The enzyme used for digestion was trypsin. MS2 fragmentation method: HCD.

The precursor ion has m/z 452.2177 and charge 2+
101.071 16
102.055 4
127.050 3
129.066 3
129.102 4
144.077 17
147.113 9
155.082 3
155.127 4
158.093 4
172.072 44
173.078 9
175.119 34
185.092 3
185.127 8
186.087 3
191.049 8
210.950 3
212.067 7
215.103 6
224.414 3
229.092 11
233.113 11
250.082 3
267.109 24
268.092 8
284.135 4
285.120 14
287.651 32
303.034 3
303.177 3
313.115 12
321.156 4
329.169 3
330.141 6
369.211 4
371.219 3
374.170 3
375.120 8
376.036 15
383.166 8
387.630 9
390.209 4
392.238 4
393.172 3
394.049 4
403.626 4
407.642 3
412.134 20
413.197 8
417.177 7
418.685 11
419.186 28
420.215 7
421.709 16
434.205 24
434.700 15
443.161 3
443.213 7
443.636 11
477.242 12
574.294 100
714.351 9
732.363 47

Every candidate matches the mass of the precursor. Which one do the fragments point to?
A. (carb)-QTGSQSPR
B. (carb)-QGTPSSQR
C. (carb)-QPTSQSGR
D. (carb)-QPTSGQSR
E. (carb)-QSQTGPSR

(B)

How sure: 0.99
Matched peaks: immonium Q (101.071) | a1 (144.077) | y1-NH3 (158.093) | b1 (172.072) | y1 (175.119) | internal PS (185.092) | b2-NH3 (212.067) | b2 (229.092) | y5++ (287.651) | y2 (303.177) | b3-NH3 (313.115) | y6-H2O++ (329.169) | b3 (330.141) | y3 (390.209) | parent-H2O++ (443.213) | y4 (477.242) | y5 (574.294) | y7-H2O (714.351) | y7 (732.363)